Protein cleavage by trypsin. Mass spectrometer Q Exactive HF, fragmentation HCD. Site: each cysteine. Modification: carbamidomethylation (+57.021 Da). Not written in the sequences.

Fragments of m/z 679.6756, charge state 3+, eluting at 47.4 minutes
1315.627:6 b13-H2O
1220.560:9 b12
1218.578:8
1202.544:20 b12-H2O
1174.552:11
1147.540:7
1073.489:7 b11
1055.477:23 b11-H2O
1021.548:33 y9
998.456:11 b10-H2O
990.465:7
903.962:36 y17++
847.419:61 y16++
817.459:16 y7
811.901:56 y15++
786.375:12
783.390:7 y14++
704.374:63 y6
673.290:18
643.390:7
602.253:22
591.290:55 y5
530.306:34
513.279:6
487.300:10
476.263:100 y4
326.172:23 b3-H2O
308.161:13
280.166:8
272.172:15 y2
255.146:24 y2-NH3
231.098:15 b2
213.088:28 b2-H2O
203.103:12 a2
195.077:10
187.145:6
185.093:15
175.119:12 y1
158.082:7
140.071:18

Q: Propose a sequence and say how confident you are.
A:
- ETLAGSREGN[Deamidated]GFILDGFPR (0.95)

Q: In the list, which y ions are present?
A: y1, y2, y4, y5, y6, y7, y9, y14, y15, y16 and y17.

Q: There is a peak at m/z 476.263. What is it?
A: The ion observed at m/z 476.263 is y4. It represents the last 4 residues (GFPR), charge 1+.

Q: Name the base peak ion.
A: At m/z 476.263 the ion is y4, which denotes the last 4 residues (GFPR), charge 1+.